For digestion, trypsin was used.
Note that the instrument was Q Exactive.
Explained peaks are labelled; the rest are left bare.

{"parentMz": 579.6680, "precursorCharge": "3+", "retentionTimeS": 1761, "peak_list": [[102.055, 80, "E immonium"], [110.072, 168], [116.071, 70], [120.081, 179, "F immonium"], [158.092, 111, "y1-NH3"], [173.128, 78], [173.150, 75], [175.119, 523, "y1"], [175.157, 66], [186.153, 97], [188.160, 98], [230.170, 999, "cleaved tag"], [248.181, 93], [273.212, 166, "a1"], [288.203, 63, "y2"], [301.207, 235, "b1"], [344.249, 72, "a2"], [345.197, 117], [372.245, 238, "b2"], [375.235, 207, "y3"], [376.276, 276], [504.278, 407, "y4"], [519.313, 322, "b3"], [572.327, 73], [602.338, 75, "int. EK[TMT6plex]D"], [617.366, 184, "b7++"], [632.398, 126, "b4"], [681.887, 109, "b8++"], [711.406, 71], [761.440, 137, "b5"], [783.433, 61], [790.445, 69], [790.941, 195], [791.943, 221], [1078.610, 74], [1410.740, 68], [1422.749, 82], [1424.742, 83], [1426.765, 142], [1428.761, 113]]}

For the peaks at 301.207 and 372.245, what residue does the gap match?
It works out to 71.038, which fits alanine (A) (residue mass 71.037).

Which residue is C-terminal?
R, arginine.

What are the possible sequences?
[TMT6plex]-AAFLEK[TMT6plex]DESIR
Est. probability: 99%
Competing matches: none

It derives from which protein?
Ubiquitin carboxyl-terminal hydrolase (uchl3, Q504C0), residues 135 to 145.

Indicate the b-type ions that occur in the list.
b1, b2, b3, b4, b5, b7 and b8.